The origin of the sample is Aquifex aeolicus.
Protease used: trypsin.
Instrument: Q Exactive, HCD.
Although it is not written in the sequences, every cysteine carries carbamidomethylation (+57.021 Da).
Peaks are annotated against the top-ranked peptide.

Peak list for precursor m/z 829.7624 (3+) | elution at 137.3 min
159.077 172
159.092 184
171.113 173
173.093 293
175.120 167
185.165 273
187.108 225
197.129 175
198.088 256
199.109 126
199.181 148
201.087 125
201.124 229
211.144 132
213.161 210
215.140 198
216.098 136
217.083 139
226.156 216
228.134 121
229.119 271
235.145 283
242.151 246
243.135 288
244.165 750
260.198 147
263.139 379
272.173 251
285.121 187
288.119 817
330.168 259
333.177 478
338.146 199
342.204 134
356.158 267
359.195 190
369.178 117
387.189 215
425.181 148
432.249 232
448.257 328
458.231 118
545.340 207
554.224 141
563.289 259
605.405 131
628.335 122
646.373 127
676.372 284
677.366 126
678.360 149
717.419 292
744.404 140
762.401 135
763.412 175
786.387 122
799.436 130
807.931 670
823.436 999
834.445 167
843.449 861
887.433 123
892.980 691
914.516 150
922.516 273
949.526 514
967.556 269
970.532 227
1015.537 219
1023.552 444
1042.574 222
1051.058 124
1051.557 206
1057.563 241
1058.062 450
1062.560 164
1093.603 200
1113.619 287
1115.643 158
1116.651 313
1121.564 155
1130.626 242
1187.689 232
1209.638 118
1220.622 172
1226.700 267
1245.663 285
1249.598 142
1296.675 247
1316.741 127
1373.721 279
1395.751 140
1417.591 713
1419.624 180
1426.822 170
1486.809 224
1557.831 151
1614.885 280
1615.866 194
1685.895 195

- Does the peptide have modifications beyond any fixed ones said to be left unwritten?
  No, nothing to report.

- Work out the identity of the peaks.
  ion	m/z
y3	333.177
y4	432.249
y5	545.340
y6	646.373
y7	717.419
y9	967.556
y10	1130.626
y11	1245.663
y12	1373.721
y13	1486.809
y14	1557.831
y15++	807.931
y16	1685.895
y16++	843.449
y17++	892.980
y18++	949.526
y20++	1057.563
b3	216.098
y12-H2O++	678.360
y16-H2O++	834.445
b3-H2O	198.088
b4-H2O	285.121
b5-H2O	356.158
int VAG	228.134
int GAL	242.151
int ASE	288.119
int SEI	330.168
int EIV	342.204
y20++ iso1	1058.062

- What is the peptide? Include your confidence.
  GSASASEIVAGALQDYHIATLVGEK - confident, 99%

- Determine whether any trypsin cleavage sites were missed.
  No site was missed.

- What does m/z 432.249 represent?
  The ion y4 accounts for m/z 432.249: the last 4 residues (VGEK), charge 1+.

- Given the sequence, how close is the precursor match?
  Calc. m/z 829.7624, error 0.0 ppm.

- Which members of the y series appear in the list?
  y3, y4, y5, y6, y7, y9, y10, y11, y12, y13, y14, y15, y16, y17, y18 and y20.